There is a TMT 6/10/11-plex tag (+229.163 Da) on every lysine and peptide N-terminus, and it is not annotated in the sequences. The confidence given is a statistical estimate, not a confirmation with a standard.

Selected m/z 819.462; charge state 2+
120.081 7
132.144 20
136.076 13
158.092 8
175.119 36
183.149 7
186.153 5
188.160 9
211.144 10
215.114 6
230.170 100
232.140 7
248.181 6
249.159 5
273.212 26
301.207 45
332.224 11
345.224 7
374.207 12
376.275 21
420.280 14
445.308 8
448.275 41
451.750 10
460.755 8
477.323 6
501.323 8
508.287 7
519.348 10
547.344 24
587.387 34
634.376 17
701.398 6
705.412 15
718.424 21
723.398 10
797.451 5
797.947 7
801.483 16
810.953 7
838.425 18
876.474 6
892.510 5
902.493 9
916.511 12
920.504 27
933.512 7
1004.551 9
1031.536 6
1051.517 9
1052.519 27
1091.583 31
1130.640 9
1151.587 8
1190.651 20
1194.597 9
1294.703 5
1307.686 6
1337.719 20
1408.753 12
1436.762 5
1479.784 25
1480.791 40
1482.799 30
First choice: AFVSANTPLYIGR
Estimated confidence: near certain
Mods: only the fixed ones
Calculated mass: 1636.9140 Da
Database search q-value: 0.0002
Protein match: Protein windbeutel (wbl, O44342)
Species: Drosophila melanogaster
Observed mass: 1636.909 Da
Peak assignments: 120.081 (immonium F) | 136.076 (immonium Y) | 158.092 (y1-NH3) | 175.119 (y1) | 183.149 (internal PL-CO) | 211.144 (internal PL) | 215.114 (y2-NH3) | 230.170 (cleaved tag) | 232.140 (y2) | 273.212 (a1) | 301.207 (b1) | 345.224 (y3) | 374.207 (internal PLY) | 420.280 (a2) | 448.275 (b2) | 508.287 (y4) | 519.348 (a3) | 547.344 (b3) | 634.376 (b4) | 701.398 (y6-NH3) | 705.412 (b5) | 718.424 (y6) | 810.953 (prec-NH3 2+) | 892.510 (a7) | 902.493 (b7-H2O) | 920.504 (b7) | 933.512 (y8) | 1004.551 (y9) | 1091.583 (y10) | 1130.640 (b9) | 1190.651 (y11) | 1337.719 (y12)

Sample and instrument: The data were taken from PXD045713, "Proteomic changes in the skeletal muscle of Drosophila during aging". Sample source (organism): Drosophila melanogaster. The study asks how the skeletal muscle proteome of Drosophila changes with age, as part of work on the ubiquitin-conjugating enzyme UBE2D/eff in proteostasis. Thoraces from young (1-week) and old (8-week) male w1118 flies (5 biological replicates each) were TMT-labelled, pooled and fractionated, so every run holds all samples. The sample: run type: fraction series; strain: w1118; material: thorax (skeletal muscle), male; mixed conditions: age 1 week and 8 weeks; fraction: 10. enzyme=trypsin. Fragmentation: HCD; instrument: Orbitrap Fusion.